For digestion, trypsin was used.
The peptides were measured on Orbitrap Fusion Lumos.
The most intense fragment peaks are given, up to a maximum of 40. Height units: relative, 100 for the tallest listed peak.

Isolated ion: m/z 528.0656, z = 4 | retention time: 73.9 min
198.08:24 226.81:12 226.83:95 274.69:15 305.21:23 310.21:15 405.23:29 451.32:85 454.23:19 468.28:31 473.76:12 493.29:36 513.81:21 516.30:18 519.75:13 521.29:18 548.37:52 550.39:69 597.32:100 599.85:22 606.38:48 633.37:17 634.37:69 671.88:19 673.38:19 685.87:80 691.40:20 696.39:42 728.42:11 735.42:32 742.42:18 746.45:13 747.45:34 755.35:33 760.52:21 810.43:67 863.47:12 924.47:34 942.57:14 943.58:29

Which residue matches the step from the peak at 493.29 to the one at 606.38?
The separation is 113.09, consistent with leucine or isoleucine (L/I) at residue mass 113.08.

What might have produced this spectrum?
[TMTpro]-STLEQTIGNTPLVK[TMTpro] [almost certain]

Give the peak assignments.
m/z 451.32: y1
m/z 550.39: y2
m/z 760.52: y4
m/z 493.29: b2
m/z 606.38: b3
m/z 735.42: b4
m/z 863.47: b5
m/z 310.21: int. PLV
m/z 305.21: intact tag

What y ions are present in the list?
y1, y2 and y4.

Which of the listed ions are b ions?
b2, b3, b4 and b5.

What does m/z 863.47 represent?
m/z 863.47 is due to b5, that is, the first 5 residues (STLEQ), charge 1+.